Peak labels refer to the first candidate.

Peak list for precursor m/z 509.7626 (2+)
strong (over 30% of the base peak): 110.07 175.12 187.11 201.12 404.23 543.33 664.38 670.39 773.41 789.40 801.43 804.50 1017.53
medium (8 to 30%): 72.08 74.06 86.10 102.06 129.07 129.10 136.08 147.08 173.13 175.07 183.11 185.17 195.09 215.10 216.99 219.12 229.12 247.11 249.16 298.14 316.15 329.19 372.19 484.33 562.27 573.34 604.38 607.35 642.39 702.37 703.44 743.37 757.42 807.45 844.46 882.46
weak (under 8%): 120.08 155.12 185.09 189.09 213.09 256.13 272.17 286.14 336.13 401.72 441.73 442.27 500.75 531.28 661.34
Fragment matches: 175.12 y1, 272.17 y2, 329.19 y3, 442.27 y4, 543.33 y5, 642.39 y6, 757.42 y7, 844.46 y8, 175.07 b2, 147.08 a2, 500.75 prec-H2O^2, 72.08 immonium V, 74.06 immonium T, 86.10 immonium L/I
Peptide call: SSSDVTIGPR
P(correct): 0.99
Modifications: none; Measured neutral mass: 1017.511 Da; Residues whose order the peaks leave open: none

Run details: Organism(s): Homo sapiens. No protease step here; the peptides were measured undigested. The instrument in this experiment was orbitrap.